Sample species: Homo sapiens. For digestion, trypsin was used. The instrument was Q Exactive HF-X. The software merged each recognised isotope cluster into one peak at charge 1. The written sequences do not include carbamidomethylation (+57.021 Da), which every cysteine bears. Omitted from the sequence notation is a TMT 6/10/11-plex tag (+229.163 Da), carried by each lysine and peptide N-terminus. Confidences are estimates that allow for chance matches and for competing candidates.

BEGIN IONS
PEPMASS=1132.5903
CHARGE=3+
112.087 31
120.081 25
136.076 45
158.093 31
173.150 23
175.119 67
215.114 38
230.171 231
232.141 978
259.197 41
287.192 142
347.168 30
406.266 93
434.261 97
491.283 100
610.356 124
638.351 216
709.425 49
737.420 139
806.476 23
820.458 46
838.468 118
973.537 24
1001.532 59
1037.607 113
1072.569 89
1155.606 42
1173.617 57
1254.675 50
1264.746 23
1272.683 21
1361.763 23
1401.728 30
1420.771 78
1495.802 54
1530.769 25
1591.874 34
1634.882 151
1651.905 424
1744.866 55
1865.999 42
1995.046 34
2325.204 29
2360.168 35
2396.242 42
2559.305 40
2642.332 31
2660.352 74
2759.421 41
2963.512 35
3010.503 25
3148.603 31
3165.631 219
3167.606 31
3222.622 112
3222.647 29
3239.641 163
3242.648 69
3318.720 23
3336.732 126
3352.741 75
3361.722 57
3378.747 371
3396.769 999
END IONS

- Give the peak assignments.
  m/z 232.141: y2
m/z 1651.905: y13
m/z 230.171: whole tag
m/z 638.351: b4
m/z 1634.882: y13-NH3
m/z 287.192: b1
m/z 737.420: b5
m/z 610.356: a4
m/z 838.468: b6
m/z 1037.607: y7
m/z 491.283: b3
m/z 434.261: b2
m/z 406.266: a2
m/z 1072.569: b8
m/z 175.119: y1
m/z 1001.532: b7
m/z 1173.617: b9
m/z 1744.866: b14
m/z 1254.675: b10-H2O
m/z 709.425: a5
m/z 820.458: b6-H2O
m/z 136.076: immonium Y
m/z 1155.606: b9-H2O
m/z 1865.999: y15
m/z 259.197: a1
m/z 215.114: y2-NH3
m/z 1995.046: y16
m/z 112.087: immonium R-NH3
m/z 158.093: y1-NH3
m/z 2642.332: y22-NH3
m/z 1401.728: b11
m/z 347.168: y3
m/z 1530.769: b12
m/z 120.081: immonium F
m/z 973.537: a7
m/z 806.476: int(PHKVD)
m/z 1361.763: y10-NH3
m/z 1264.746: y9
m/z 1272.683: b10

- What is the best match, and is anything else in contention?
  GFGFVTYATVEEVDAAMNARPHKVDGR
Confidence: high, 99%

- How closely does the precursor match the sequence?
  Calculated m/z: 1132.5905; error: -0.2 ppm.

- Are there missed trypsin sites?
  Yes, 1: after K23.

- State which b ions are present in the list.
  b1, b2, b3, b4, b5, b6, b7, b8, b9, b10, b11, b12 and b14.